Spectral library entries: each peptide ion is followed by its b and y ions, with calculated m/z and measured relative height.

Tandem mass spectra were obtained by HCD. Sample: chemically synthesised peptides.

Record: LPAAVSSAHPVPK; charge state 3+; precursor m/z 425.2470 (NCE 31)
147.113=21.4 [y1]
211.144=11.5 [b2]
220.647=5.9 [y4²⁺]
244.166=100.0 [y2]
289.176=6.2 [y5²⁺]
343.234=4.5 [y3]
353.218=2.5 [b4]
368.211=4.5 [y7²⁺]
411.727=28.1 [y8²⁺]
417.727=2.6 [b9²⁺]
440.287=41.8 [y4]
461.261=21.3 [y9²⁺]
466.253=2.8 [b10²⁺]
496.780=32.6 [y10²⁺]
515.788=7.2 [b11²⁺]
532.298=33.9 [y11²⁺]
577.346=9.8 [y5]
580.825=18.3 [y12²⁺]
648.383=6.0 [y6]
735.415=15.7 [y7]
822.447=58.6 [y8]
921.515=14.4 [y9]
992.552=11.9 [y10]
1063.589=7.8 [y11]

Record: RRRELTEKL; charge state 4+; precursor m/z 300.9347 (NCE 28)
132.102=42.6 [y1]
157.108=10.3 [b2²⁺]
200.123=28.1 [b4³⁺]
235.159=32.3 [b3²⁺]
237.817=6.3 [b5³⁺]
260.197=8.8 [y2]
271.500=27.2 [b6³⁺]
299.680=7.3 [b4²⁺]
313.210=4.7 [b2]
314.514=100.0 [b7³⁺]
356.222=8.4 [b5²⁺]
357.212=51.1 [b8³⁺]
406.746=16.9 [b6²⁺]
471.267=91.8 [b7²⁺]
490.287=4.9 [y4]

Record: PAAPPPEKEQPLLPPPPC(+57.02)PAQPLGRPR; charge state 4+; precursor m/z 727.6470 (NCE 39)
169.097=48.9 [b2]
175.119=27.6 [y1]
240.134=37.1 [b3]
272.172=16.6 [y2]
337.187=5.5 [b4]
348.219=7.3 [y6²⁺]
416.893=9.1 [y11³⁺]
434.240=4.3 [b5]
449.243=34.0 [y12³⁺]
481.594=16.4 [y13³⁺]
496.293=25.6 [y9²⁺]
513.945=12.2 [y14³⁺]
576.309=11.6 [y10²⁺]
624.835=44.0 [y11²⁺]
660.335=16.2 [b7]
673.362=100.0 [y12²⁺]
695.431=18.0 [y6]
721.888=58.4 [y13²⁺]
770.414=86.1 [y14²⁺]
826.956=8.4 [y15²⁺]
932.025=18.1 [y17²⁺]
991.580=17.1 [y9]
1045.531=5.8 [b10]
1248.663=11.4 [y11]
1345.716=15.2 [y12]
1442.769=9.7 [y13]
1539.821=7.8 [y14]

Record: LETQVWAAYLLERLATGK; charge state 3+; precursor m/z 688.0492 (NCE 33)
147.113=22.9 [y1]
204.134=20.4 [y2]
243.134=63.5 [b2]
305.182=26.3 [y3]
344.182=13.7 [b3]
376.219=9.3 [y4]
489.303=11.5 [y5]
582.343=9.6 [y10²⁺]
617.861=21.7 [y11²⁺]
653.380=36.7 [y12²⁺]
746.420=100.0 [y13²⁺]
774.447=24.7 [y7]
795.954=43.3 [y14²⁺]
859.983=15.6 [y15²⁺]
887.531=17.8 [y8]
910.507=64.5 [y16²⁺]
1000.615=26.4 [y9]
1163.678=31.2 [y10]
1234.715=22.0 [y11]
1305.753=15.3 [y12]